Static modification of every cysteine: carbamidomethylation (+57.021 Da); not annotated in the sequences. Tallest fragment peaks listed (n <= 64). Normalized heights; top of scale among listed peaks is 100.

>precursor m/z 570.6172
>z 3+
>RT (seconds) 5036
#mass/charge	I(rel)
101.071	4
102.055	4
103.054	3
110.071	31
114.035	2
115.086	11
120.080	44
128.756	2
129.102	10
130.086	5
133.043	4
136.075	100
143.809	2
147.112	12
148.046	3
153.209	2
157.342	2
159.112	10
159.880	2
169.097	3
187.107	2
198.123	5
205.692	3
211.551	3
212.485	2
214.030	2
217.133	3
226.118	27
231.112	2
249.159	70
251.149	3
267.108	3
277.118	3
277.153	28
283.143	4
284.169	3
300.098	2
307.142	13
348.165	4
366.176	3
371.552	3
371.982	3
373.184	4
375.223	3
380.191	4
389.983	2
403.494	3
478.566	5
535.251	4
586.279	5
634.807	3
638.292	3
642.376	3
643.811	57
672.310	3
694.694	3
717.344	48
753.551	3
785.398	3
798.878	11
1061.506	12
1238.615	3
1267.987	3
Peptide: LYFPQFELHEVCK
Reliability: high
Modifications: only the fixed ones; Elemental formula: C81H116N18O21S; Theoretical neutral mass: 1708.8283 Da; Mass error: +0.9 ppm; Explained intensity: 84%; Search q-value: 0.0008; Termini: one end was not made by the enzyme; Residues whose order the peaks leave open: P4-Q5, F6-E7, E10-V11
Interpreted peaks: {"imm Q": 101.071, "imm E": 102.055, "imm H": 110.071, "imm F": 120.080, "y1-H2O": 129.102, "y1-NH3": 130.086, "imm C(cam)": 133.043, "imm Y": 136.075, "y1": 147.112, "internal PQ-CO": 198.123, "internal PQ": 226.118, "a2": 249.159, "internal LH": 251.149, "internal HE": 267.108, "internal FE": 277.118, "b2": 277.153, "y2": 307.142, "internal HEV-H2O": 348.165, "internal HEV": 366.176, "internal FPQ": 373.184, "internal ELH": 380.191, "y11(3+)": 478.566, "y4": 535.251, "y9-H2O(2+)": 586.279, "y10-H2O(2+)": 634.807, "y10(2+)": 643.811, "y5": 672.310, "y11(2+)": 717.344, "y6": 785.398, "y12(2+)": 798.878, "y8": 1061.506}

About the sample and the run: The biological material was derived from Brugia malayi. Recorded for this sample: material: whole worms; time: adult female; treatment: PNGase F deglycosylation in 18O water; extract: total tryptic peptides (no enrichment). For digestion, trypsin was used. The fragmentation method was HCD, and the measurements were made on Q Exactive.